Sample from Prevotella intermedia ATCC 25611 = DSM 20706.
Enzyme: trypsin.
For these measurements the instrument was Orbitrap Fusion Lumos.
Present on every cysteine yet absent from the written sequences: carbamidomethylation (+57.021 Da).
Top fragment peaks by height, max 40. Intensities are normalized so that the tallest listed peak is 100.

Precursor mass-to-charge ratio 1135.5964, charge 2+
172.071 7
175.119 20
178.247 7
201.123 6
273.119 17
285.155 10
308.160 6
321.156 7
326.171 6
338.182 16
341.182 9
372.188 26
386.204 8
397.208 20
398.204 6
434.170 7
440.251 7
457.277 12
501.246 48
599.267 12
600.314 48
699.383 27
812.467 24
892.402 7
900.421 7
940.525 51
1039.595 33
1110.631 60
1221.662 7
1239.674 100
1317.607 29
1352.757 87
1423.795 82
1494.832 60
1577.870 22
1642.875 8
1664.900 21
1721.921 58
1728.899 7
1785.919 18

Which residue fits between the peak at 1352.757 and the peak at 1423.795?
The separation is 71.038, consistent with alanine (A) at residue mass 71.037.

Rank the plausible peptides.
VTNGLGSM[Oxidation]AAIEAVQLVVYYR
P(correct): 99%

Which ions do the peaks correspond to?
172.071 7 NG internal
175.119 20 y1
178.247 7 unassigned
201.123 6 b2
273.119 17 TNG internal
285.155 10 NGL internal
308.160 6 unassigned
321.156 7 y2-NH3
326.171 6 unassigned
338.182 16 y2
341.182 9 unassigned
372.188 26 b4
386.204 8 TNGL internal
397.208 20 unassigned
398.204 6 unassigned
434.170 7 unassigned
440.251 7 unassigned
457.277 12 unassigned
501.246 48 y3
599.267 12 unassigned
600.314 48 y4
699.383 27 y5
812.467 24 y6
892.402 7 unassigned
900.421 7 b10-H2O
940.525 51 y7
1039.595 33 y8
1110.631 60 y9
1221.662 7 y10-H2O
1239.674 100 y10
1317.607 29 unassigned
1352.757 87 y11
1423.795 82 y12
1494.832 60 y13
1577.870 22 y14-CH4SO
1642.875 8 unassigned
1664.900 21 y15-CH4SO
1721.921 58 y16-CH4SO
1728.899 7 y15
1785.919 18 y16

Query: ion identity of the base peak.
m/z 1239.674 is due to y10, that is, the last 10 residues (EAVQLVVYYR), charge 1+.